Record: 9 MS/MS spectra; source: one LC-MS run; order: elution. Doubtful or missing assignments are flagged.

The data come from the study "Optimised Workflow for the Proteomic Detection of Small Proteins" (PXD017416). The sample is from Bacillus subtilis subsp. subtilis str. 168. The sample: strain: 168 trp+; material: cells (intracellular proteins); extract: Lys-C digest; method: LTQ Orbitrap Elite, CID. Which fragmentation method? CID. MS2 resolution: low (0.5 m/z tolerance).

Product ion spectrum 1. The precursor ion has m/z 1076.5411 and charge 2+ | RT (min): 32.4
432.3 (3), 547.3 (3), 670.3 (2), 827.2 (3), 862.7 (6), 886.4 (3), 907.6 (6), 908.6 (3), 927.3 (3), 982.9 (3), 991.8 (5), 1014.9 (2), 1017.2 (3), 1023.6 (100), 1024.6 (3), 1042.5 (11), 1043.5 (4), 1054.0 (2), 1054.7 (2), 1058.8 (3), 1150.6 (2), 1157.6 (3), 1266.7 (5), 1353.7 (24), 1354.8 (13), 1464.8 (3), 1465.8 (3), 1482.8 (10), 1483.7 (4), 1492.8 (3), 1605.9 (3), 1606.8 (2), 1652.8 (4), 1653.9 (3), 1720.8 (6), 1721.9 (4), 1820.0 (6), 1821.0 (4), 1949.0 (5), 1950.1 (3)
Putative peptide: AVEEAGIEPVDRPEIDVE(+57.02)K
Estimated confidence: 55%
Other possibilities: AVEEAGIEPVDRPEIDVEK(+57.02), probability 20%; another sequence or form, probability 25%
Peaks accounted for (top candidate):
432.3,y3+
547.3,y4+
670.3,b7+
827.2,y14++
862.7,y15++
886.4,y7+
927.3,y16++
1042.5,y8+
1043.5,y8+ M+1
1157.6,y9+
1266.7,b12+
1353.7,y11+
1354.8,y11+ M+1
1482.8,y12+
1483.7,y12+ M+1
1492.8,b14+
1605.9,b15+
1606.8,b15+ M+1
1652.8,y14+
1653.9,y14+ M+1
1720.8,b16+
1721.9,b16+ M+1
1820.0,b17+
1821.0,b17+ M+1

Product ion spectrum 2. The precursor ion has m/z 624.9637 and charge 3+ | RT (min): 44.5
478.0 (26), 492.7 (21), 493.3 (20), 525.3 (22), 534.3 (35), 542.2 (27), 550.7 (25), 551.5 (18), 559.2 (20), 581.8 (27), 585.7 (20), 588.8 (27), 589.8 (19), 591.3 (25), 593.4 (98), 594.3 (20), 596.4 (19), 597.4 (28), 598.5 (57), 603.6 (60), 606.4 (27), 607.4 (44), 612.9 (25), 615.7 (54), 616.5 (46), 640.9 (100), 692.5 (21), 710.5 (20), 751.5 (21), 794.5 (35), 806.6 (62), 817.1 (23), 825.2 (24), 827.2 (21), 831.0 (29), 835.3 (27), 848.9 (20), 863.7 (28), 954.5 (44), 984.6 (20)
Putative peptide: HAC(+57.02)DILDELNVPYE(+57.02)K
Estimated confidence: 65%
Other possibilities: another sequence or form, probability 35%
Peaks accounted for:
478.0,b8++
534.3,b9++
591.3,b10++
593.4,y4+
594.3,y4+ M+1
597.4,b5+
640.9,b11++
692.5,y5+
710.5,b6+
806.6,y6+
825.2,b7+
954.5,b8+

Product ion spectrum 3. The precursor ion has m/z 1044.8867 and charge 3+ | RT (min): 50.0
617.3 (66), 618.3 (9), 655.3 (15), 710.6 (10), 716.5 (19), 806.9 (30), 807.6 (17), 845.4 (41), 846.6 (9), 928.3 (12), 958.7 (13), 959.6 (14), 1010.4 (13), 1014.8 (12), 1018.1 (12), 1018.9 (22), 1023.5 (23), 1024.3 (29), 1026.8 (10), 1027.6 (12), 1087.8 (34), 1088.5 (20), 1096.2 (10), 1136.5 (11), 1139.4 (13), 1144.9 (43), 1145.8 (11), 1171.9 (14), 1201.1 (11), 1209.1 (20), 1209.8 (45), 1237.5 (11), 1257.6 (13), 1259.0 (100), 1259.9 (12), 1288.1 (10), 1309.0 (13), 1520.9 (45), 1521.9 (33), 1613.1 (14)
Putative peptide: not identified

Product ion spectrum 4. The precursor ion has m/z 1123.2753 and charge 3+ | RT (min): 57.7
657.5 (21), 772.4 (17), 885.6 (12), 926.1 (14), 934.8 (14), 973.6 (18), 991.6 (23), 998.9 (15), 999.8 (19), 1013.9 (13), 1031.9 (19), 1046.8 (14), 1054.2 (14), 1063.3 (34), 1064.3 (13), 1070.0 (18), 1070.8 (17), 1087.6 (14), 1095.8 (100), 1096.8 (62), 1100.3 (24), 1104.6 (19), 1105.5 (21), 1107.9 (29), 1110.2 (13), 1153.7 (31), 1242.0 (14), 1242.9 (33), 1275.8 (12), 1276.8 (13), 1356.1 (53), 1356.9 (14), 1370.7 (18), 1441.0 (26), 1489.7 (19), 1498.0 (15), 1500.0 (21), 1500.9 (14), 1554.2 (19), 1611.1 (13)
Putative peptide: LVDLNVERVDKEEQSIEQFPLIDGLIINK via the M+1 peak
Estimated confidence: 55%
Other possibilities: LVDLNVERVDKEEQ(+0.98)SIEQFPLIDGLIINK, probability 20%; LVDLN(+0.98)VERVDKEEQSIEQFPLIDGLIINK, probability 10%; another sequence or form, probability 15%
Organism: Bacillus subtilis
Peaks accounted for (top candidate):
657.5,y6+
772.4,y7+
885.6,y8+
934.8,b16++
1054.2,b18-H2O++
1063.3,b18++
1095.8,y10+
1096.8,y10+ M+1
1107.9,y19++
1153.7,b10+
1242.0,b21++
1242.9,y11+
1356.1,b23++
1370.7,y12+
1441.0,b25++
1500.0,y13+
1500.9,y13+ M+1
1554.2,b27++
1611.1,b28++

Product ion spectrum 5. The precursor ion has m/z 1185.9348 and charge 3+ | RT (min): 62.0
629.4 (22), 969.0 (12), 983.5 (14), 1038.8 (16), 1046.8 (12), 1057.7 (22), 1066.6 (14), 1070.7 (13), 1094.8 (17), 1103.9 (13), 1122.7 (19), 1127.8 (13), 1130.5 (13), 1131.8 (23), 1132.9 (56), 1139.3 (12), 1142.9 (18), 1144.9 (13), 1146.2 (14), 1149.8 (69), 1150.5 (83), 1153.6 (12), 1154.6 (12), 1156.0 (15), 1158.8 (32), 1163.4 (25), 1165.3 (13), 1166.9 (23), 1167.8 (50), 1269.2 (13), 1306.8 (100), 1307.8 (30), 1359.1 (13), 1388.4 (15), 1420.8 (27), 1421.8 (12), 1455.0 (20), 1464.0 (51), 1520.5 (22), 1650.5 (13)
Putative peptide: AALPYLPEGASIITTTSVEGYN(+0.98)PSPMLLDYAATK
Estimated confidence: 50%
Other possibilities: AALPYLPEGASIITTTSVEGYNPSPMLLDYAATK via the M+1 peak, probability 40%
Organism: Bacillus subtilis
Peaks accounted for (top candidate):
629.4,b6+
983.5,b10+
1070.7,b11+
1122.7,y10+
1130.5,y21++
1165.3,b23-H2O++
1306.8,y12+
1307.8,y12+ M+1
1388.4,b27++
1464.0,y28++

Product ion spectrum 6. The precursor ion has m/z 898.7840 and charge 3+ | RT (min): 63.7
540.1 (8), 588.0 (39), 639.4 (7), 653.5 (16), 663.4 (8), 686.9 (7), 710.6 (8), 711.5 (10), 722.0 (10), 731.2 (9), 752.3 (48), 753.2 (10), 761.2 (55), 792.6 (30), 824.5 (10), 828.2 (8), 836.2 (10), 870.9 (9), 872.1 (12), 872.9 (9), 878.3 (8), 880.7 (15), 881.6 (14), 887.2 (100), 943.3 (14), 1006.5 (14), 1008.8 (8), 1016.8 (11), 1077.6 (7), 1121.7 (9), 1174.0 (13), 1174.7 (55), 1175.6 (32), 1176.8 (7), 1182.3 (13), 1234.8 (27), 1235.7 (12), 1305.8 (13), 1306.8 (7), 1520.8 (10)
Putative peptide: ELLN(+0.98)TLADHLLANTPADVEEAMGQK
Estimated confidence: 75%
Other possibilities: another sequence or form, probability 25%
Peaks accounted for:
588.0,y11++
653.5,b12++
663.4,y6+
710.6,b13++
722.0,y14-H2O++
731.2,y14++
752.3,b14-H2O++
761.2,b14++
792.6,y7+
836.2,b16-H2O++
943.3,b18-H2O++
1006.5,y9+
1016.8,b19++
1077.6,y10+
1121.7,b10+
1174.7,y11+
1175.6,y11+ M+1
1182.3,b22++
1234.8,b11+
1235.7,b11+ M+1
1305.8,b12+
1306.8,b12+ M+1
1520.8,b14+

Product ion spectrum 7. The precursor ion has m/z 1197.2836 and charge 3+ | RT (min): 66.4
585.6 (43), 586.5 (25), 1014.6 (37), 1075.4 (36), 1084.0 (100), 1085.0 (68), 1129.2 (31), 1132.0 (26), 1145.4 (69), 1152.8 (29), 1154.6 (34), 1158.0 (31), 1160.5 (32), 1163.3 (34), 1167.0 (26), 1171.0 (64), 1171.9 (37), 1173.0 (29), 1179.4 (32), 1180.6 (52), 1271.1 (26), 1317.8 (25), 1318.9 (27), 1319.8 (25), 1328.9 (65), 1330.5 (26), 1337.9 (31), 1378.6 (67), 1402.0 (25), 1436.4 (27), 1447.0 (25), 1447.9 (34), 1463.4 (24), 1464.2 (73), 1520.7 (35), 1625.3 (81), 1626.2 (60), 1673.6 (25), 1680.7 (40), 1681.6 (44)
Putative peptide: LNIPIIGIVDTNC(+57.02)DPDEIDVVIPAN(+0.98)DDAIRAVK via the M+1 peak
Estimated confidence: 25%
Other possibilities: LNIPIIGIVDTN(+0.98)C(+57.02)DPDEIDVVIPAN(+0.98)DDAIRAVK, probability 20%; LN(+0.98)IPIIGIVDTNC(+57.02)DPDEIDVVIPAN(+0.98)DDAIRAVK, probability 10%; another sequence or form, probability 45%
Peaks accounted for (top candidate):
1084.0,y20++ or y30+++
1271.1,y23++
1328.9,y24++
1378.6,y25++
1463.4,y27++
1625.3,y30++

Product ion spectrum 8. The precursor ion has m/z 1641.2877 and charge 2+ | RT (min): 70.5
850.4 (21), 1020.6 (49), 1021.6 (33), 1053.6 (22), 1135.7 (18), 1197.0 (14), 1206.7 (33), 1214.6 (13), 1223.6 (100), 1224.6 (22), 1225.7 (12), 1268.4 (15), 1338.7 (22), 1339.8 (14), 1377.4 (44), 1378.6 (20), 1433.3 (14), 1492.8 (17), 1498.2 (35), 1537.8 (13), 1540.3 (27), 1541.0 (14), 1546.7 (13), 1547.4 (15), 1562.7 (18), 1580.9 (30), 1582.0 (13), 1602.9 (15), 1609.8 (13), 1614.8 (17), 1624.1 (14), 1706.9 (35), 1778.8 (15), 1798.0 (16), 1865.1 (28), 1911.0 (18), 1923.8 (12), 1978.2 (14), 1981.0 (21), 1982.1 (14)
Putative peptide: ATDLQSIQDEISALTDEIDGISNRTEFN(+0.98)GK
Estimated confidence: 70%
Other possibilities: ATDLQSIQDEISALTDEIDGISN(+0.98)RTEFNGK, probability 15%; another sequence or form, probability 15%
Organism: Bacillus subtilis
Peaks accounted for (top candidate):
1053.6,y9+
1206.7,y11-NH3+
1214.6,b11+
1223.6,y11+
1224.6,y11+ M+1
1268.4,y23-H2O++
1338.7,y12+
1339.8,y12+ M+1
1377.4,y25++
1498.2,y27++
1562.7,y14-H2O+
1580.9,y14+
1582.0,y14+ M+1
1778.8,y16-H2O+
1981.0,y18+
1982.1,y18+ M+1

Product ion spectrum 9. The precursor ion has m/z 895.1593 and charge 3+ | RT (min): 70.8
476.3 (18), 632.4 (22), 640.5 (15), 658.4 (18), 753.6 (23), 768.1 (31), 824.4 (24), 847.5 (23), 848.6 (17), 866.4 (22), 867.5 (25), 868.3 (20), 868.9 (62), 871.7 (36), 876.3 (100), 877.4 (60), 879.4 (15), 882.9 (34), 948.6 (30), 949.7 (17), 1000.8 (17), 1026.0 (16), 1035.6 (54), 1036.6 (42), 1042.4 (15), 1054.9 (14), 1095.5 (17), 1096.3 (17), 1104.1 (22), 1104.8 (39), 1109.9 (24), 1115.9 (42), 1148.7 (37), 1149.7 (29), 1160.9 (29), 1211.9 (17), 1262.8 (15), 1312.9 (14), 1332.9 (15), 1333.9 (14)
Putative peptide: SNEVPRVLN(+0.98)GLGIAIISTSQGVLTDK via the M+1 peak
Estimated confidence: 65%
Other possibilities: SN(+0.98)EVPRVLNGLGIAIISTSQGVLTDK via the M+1 peak, probability 20%; another sequence or form, probability 15%
Organism: Bacillus subtilis
Peaks accounted for (top candidate):
476.3,y4+
632.4,y6+
768.1,b15++
824.4,b16++
847.5,y8+
948.6,y9+
949.7,y9+ M+1
1000.8,y20++
1026.0,b20++
1035.6,y10+
1036.6,y10+ M+1
1054.9,b21++
1104.1,b22++
1148.7,y11+
1149.7,y11+ M+1
1160.9,b23++
1332.9,y13+
1333.9,y13+ M+1